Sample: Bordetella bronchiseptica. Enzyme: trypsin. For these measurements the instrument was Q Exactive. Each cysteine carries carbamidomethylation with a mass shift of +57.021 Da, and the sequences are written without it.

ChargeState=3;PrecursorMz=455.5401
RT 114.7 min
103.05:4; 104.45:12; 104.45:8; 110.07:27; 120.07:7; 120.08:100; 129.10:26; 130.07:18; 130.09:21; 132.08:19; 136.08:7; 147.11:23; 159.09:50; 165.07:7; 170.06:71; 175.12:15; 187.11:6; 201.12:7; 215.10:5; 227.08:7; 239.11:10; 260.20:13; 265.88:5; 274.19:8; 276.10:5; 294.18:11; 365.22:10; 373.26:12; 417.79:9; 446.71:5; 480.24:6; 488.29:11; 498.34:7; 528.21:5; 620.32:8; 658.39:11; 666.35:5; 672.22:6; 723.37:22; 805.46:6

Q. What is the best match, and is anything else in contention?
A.
#1 M(ox)CDHFGLDVVR, probability 99%

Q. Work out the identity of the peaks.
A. 110.07 = immonium H; 120.08 = immonium F; 175.12 = y1; 274.19 = y2; 373.26 = y3; 658.39 = y6; 805.46 = y7

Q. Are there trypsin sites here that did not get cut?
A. No.

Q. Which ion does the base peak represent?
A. The ion at m/z 120.08 is immonium F, corresponding to the immonium ion of phenylalanine.

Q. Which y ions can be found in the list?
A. y1, y2, y3, y6 and y7.

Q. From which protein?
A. Hydantoinase B/oxoprolinase (L490_2794, A0ABR4RJK1), residues 890 to 900.